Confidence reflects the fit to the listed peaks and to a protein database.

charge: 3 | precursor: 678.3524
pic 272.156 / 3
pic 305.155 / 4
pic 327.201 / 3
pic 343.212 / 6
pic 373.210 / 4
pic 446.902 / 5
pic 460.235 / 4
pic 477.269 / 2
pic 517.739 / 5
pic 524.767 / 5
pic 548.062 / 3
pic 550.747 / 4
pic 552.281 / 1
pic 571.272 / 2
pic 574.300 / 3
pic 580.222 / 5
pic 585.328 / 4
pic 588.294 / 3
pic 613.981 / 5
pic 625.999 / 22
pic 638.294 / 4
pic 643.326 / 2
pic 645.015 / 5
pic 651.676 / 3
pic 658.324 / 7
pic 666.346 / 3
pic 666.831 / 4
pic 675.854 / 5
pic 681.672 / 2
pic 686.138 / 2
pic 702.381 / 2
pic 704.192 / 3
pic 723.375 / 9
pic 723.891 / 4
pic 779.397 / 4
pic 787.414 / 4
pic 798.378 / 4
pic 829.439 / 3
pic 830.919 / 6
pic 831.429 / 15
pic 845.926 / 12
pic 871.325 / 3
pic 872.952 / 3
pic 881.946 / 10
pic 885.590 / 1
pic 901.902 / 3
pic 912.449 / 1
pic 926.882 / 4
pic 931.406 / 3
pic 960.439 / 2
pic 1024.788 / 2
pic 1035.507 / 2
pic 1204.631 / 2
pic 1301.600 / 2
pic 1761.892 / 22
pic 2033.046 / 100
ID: TGITSQLQGVHLN[+0.9840]GPADPAR (confidence 0.98)
Modified residues: deamidation on N13 | Chemical formula: C86H141N27O30 | Monoisotopic mass: 2032.0338 Da | Precursor mass error: +0.8 ppm | Protein: cysteine desulfurase (CHLRE_02g146250v5, A0A2K3E3W0) | Residues: 336-355 | Taxon: Chlamydomonas reinhardtii | Order taken from the database: T1-I3, H11-L12, G14-D17, P18-R20
What each peak is:
b3: 272.156
y6-17(2+): 305.155
y3: 343.212
b4: 373.210
b5: 460.235
y10(2+): 524.767
b6-17: 571.272
y11(2+): 574.300
b6: 588.294
y13-17(2+): 658.324
y13(2+): 666.831
b13(2+): 675.854
y14(2+): 723.375
b16-18(2+): 779.397
y15(2+): 787.414
y8: 798.378
b8: 829.439
y16(2+): 830.919
b17(2+): 845.926
y12: 1204.631
y17: 1761.892
p: 2033.046

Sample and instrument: Sample organism: Chlamydomonas reinhardtii. Sample conditions: material: purified mitochondria; extract: immunoprecipitation eluate. The proteins were cleaved with trypsin. Mass spectrometer: Q Exactive.